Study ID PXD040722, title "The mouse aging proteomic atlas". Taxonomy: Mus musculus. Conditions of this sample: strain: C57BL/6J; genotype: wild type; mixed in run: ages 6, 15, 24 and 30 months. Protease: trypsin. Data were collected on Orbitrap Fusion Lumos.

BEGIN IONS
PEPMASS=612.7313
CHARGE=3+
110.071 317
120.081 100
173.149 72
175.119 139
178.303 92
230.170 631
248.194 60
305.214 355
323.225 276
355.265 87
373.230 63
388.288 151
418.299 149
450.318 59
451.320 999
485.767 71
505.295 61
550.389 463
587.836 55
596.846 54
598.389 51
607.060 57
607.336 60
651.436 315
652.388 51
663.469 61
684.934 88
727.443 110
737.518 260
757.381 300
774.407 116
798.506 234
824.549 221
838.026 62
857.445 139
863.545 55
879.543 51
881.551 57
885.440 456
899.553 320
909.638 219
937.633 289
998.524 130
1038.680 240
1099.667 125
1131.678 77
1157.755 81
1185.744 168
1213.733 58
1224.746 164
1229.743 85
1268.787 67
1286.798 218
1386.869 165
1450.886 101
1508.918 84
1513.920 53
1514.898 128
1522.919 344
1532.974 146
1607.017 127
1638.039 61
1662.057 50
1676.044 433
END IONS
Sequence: [TMTpro]-K[TMTpro]SITFTVK[TMTpro] - very high, 99%
PTMs: a TMTpro tag on the N-terminus, a TMTpro tag on K1 and a TMTpro tag on K8 | Molecular formula: C67[13C]21H149N13[15N]6O21 | Bonds covered: 7 of 7 | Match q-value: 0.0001
Peak identities:
y1: 451.320
y2: 550.389
tag ion: 305.214
y5: 899.553
y3: 651.436
b3: 937.633
b1: 737.518
b4: 1038.680
y4: 798.506
b2: 824.549
a3: 909.638
b6: 1286.798
b5: 1185.744
y7: 1099.667
imm(F): 120.081
a5: 1157.755
b6-H2O: 1268.787
precursor-NH3+++: 607.060
y5-H2O: 881.551